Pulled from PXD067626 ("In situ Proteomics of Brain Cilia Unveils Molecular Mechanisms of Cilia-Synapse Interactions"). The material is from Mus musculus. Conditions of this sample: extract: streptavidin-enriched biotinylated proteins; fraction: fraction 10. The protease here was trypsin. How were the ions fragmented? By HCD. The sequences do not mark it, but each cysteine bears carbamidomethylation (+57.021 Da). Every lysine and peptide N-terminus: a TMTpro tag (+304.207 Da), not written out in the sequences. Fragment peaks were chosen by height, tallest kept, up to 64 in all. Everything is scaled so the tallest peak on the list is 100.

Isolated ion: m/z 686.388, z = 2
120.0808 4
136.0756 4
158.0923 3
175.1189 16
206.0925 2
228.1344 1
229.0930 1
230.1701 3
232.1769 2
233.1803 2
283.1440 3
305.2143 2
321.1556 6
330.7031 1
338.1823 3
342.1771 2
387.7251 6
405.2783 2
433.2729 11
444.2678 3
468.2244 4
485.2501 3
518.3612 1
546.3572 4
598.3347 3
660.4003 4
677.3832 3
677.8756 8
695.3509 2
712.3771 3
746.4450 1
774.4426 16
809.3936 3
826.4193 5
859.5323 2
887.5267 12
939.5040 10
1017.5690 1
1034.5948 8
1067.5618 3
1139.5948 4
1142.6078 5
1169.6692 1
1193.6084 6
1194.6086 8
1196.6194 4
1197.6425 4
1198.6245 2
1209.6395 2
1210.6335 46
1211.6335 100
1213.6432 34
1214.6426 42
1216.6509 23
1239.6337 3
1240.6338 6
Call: QINNIFYR (prob. 99%)
Modifications: only the fixed ones | Elemental formula: C57[13C]7H99N15[15N]2O16 | Calculated monoisotopic mass: 1370.7631 Da | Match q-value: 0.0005 | Protein match: Serine/threonine-protein phosphatase 2A 56 kDa regulatory subunit gamma isoform (Ppp2r5c, Q60996) | Position in protein: 203-210 | Species: Mus musculus | Precursor neutral mass: 1370.761 Da
Peak identities: imm(F) (120.0808), imm(Y) (136.0756), y1-NH3+ (158.0923), y1+ (175.1189), whole tag (305.2143), y2-NH3+ (321.1556), y2+ (338.1823), int(INN) (342.1771), a1+ (405.2783), b1+ (433.2729), y3-NH3+ (468.2244), y3+ (485.2501), a2+ (518.3612), b2+ (546.3572), y4+ (598.3347), b3+ (660.4003), prec-H2O++ (677.3832), prec-NH3++ (677.8756), y5-NH3+ (695.3509), y5+ (712.3771), a4+ (746.4450), b4+ (774.4426), y6-NH3+ (809.3936), y6+ (826.4193), a5+ (859.5323), b5+ (887.5267), y7+ (939.5040), b6-NH3+ (1017.5690), b6+ (1034.5948)